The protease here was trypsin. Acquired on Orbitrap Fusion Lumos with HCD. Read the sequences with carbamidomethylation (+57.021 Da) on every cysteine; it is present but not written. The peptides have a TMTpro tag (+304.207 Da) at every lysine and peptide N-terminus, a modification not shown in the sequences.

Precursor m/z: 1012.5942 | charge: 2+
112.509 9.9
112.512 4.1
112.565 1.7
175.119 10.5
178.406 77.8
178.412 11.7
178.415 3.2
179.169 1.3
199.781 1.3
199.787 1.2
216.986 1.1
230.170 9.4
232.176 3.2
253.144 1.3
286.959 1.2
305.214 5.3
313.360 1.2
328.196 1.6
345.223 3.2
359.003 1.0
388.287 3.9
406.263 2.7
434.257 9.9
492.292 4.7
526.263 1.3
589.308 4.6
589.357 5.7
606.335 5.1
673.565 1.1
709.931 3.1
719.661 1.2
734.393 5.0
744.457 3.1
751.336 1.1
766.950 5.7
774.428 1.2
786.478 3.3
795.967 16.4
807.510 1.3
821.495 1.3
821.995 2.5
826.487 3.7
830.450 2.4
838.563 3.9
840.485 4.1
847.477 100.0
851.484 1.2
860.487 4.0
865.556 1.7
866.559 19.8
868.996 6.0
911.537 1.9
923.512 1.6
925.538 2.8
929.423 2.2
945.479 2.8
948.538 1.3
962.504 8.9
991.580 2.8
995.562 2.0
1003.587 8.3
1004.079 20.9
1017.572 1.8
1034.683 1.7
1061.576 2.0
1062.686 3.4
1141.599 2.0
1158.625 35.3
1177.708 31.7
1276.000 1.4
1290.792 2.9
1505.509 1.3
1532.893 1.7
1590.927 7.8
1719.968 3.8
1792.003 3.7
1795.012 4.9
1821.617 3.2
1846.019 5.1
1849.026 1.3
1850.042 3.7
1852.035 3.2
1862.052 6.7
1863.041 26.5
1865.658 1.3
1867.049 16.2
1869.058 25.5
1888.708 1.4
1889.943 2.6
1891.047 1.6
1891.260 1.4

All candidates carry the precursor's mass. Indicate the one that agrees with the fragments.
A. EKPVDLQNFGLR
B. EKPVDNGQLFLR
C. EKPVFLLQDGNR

Answer: A

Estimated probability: 0.99
Matched peaks: 175.12: y1; 305.21: cleaved tag; 328.20: y3-NH3; 345.22: y3; 406.26: a1; 434.26: b1; 492.29: y4; 589.31: y5-NH3; 606.34: y5; 709.93: b7²⁺; 734.39: y6; 744.46: int KPVD; 766.95: b8²⁺; 795.97: y11²⁺; 830.45: y7-NH3; 838.56: a2; 840.49: b9²⁺; 847.48: y7; 860.49: b10-NH3²⁺; 866.56: b2; 869.00: b10²⁺; 925.54: b11²⁺; 945.48: y8-NH3; 962.50: y8; 1003.59: parent-H2O²⁺; 1004.08: parent-NH3²⁺; 1034.68: a4; 1061.58: y9; 1062.69: b4; 1141.60: y10-NH3; 1158.63: y10; 1177.71: b5; 1290.79: b6; 1532.89: b8; 1590.93: y11; 1719.97: b10-NH3